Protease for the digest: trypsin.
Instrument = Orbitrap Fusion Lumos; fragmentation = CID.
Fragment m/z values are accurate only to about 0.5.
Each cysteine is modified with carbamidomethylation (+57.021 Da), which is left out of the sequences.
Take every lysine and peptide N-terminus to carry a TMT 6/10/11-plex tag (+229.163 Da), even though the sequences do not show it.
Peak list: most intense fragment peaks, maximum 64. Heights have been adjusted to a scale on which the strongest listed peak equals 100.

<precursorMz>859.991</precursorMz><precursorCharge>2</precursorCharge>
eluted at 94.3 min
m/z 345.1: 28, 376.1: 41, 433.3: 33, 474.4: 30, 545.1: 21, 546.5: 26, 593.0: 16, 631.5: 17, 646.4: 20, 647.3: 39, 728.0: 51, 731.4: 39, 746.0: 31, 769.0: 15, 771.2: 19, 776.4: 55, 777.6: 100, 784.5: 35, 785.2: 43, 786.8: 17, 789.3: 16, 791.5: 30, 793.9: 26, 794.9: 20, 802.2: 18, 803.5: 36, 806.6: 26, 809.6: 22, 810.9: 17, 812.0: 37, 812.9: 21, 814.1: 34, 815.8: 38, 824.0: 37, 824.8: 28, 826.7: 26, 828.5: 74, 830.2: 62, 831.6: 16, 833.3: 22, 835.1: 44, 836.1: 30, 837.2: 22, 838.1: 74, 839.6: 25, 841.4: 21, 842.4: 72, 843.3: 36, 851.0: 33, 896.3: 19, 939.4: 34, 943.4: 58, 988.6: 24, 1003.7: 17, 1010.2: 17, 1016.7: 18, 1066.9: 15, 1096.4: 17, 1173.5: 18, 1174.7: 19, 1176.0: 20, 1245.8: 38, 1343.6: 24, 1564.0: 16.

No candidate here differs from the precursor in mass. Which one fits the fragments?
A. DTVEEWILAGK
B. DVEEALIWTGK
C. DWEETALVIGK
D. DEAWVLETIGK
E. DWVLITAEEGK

D: DEAWVLETIGK.

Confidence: very strong, 99%
Annotation: 345.1 (b1), 376.1 (y1), 433.3 (y2), 474.4 (b2), 545.1 (b3), 546.5 (y3), 647.3 (y4), 731.4 (b4), 776.4 (y5), 830.2 (b5), 851.0 (precursor-H2O++), 943.4 (b6), 988.6 (y7), 1173.5 (b8), 1174.7 (y8), 1245.8 (y9), 1343.6 (b10)